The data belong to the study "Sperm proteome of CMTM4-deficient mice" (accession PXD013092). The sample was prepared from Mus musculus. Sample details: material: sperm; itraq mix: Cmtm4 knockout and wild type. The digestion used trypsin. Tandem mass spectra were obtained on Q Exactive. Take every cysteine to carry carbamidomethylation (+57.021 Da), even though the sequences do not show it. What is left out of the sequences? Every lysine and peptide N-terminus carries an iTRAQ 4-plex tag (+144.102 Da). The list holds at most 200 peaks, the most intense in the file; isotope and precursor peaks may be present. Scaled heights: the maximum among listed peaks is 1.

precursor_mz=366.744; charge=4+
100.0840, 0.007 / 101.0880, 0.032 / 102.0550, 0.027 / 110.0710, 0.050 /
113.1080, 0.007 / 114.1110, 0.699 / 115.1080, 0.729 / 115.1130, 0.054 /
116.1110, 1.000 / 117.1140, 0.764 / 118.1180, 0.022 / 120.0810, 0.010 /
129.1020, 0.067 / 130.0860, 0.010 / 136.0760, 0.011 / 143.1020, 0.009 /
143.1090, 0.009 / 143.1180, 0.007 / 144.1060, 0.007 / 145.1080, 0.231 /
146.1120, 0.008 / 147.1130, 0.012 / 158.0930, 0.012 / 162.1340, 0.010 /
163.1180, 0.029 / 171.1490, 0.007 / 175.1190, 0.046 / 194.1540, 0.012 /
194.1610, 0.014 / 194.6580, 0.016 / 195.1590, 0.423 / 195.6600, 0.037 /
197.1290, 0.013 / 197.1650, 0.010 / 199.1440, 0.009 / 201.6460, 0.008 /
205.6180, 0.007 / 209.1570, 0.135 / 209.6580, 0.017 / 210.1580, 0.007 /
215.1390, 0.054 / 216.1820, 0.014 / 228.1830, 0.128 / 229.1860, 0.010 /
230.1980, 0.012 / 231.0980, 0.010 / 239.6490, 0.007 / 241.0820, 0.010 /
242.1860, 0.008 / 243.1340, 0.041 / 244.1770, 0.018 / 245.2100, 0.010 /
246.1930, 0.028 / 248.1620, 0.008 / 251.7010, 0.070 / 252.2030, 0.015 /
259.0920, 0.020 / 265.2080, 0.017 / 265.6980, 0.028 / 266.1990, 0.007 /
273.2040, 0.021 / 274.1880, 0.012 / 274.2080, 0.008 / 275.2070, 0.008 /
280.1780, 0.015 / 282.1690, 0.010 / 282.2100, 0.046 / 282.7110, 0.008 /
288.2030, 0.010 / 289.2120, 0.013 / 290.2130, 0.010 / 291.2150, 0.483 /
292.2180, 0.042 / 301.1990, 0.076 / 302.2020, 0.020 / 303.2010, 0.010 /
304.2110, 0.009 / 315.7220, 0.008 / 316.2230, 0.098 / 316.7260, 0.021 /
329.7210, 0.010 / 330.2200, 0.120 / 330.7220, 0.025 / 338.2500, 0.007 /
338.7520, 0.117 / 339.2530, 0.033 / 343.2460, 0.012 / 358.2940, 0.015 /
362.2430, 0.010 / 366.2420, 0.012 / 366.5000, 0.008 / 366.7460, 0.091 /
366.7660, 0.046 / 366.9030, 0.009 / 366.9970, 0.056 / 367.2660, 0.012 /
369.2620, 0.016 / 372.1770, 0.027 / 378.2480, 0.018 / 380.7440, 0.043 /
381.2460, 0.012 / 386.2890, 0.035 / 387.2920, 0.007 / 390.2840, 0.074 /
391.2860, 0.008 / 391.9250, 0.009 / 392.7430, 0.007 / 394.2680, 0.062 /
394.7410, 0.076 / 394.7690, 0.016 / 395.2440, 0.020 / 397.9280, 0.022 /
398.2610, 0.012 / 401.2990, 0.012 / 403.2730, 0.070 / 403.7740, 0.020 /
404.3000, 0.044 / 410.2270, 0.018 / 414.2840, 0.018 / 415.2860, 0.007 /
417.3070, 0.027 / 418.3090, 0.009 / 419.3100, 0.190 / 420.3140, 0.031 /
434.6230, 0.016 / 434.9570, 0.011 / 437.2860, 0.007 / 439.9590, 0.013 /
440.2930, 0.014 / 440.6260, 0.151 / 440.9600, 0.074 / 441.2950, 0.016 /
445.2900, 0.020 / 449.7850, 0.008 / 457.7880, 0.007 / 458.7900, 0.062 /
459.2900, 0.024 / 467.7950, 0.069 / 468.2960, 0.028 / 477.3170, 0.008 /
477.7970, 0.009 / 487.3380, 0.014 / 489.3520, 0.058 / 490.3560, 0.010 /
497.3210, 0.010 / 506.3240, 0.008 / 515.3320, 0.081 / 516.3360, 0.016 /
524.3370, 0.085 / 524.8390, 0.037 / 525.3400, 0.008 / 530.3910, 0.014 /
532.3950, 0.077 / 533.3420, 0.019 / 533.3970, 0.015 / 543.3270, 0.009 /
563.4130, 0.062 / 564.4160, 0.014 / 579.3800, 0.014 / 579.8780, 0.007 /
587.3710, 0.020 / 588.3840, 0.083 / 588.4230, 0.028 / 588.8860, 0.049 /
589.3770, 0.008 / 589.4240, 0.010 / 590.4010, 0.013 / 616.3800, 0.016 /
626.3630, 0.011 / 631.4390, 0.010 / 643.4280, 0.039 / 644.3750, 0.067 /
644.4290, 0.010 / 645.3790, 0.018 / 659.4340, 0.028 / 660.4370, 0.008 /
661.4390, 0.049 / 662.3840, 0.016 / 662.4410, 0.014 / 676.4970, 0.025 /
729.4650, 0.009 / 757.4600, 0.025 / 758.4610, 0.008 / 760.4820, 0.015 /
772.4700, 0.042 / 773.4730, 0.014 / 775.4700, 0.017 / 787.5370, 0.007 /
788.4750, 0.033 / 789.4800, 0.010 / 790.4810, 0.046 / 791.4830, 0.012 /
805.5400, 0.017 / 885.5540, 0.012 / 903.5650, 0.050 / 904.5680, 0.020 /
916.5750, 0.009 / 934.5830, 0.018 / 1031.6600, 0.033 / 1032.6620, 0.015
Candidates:
  KIEELKK	0.70
  KLEEIKK	0.15
  something else	0.15
These differ only by I and L, which have the same mass.
Measured neutral mass: 1462.947 Da
Fragment ions, assuming the first: 291.2150 (y1+), 563.4130 (y2+), 282.2100 (y2++), 676.4970 (y3+), 338.7520 (y3++), 805.5400 (y4+), 403.2730 (y4++), 934.5830 (y5+), 467.7950 (y5++), 524.3370 (y6++), 417.3070 (b1+), 209.1570 (b1++), 530.3910 (b2+), 265.6980 (b2++), 659.4340 (b3+), 330.2200 (b3++), 788.4750 (b4+), 394.7410 (b4++), 391.9250 (b6+++), 273.2040 (y1-H2O+), 274.1880 (y1-NH3+), 394.2680 (y4-H2O++), 916.5750 (y5-H2O+), 458.7900 (y5-H2O++), 515.3320 (y6-H2O++), 631.4390 (a3+), 760.4820 (a4+), 362.2430 (prec-H2O++++), 366.7460 (prec++++), 372.1770 (internal IEE), 644.3750 (internal EELK), 102.0550 (E immonium), 145.1080 (cleaved tag), 114.1110 (reporter ion), 115.1080 (reporter ion), 115.1130 (reporter ion), 116.1110 (reporter ion), 117.1140 (reporter ion), 118.1180 (reporter ion iso1), 146.1120 (cleaved tag iso1), 209.6580 (b1++ iso1), 210.1580 (b1++ iso2), 266.1990 (b2++ iso1), 274.2080 (y1-H2O+ iso1), 282.7110 (y2++ iso1), 292.2180 (y1+ iso1), 330.7220 (b3++ iso1), 339.2530 (y3++ iso1), 366.9970 (prec++++ iso1), 394.7690 (y4-H2O++ iso1), 395.2440 (b4++ iso1), 403.7740 (y4++ iso1), 418.3090 (b1+ iso1), 459.2900 (y5-H2O++ iso1), 468.2960 (y5++ iso1), 524.8390 (y6++ iso1), 525.3400 (y6++ iso2), 564.4160 (y2+ iso1), 645.3790 (internal EELK iso1), 660.4370 (b3+ iso1), 789.4800 (b4+ iso1)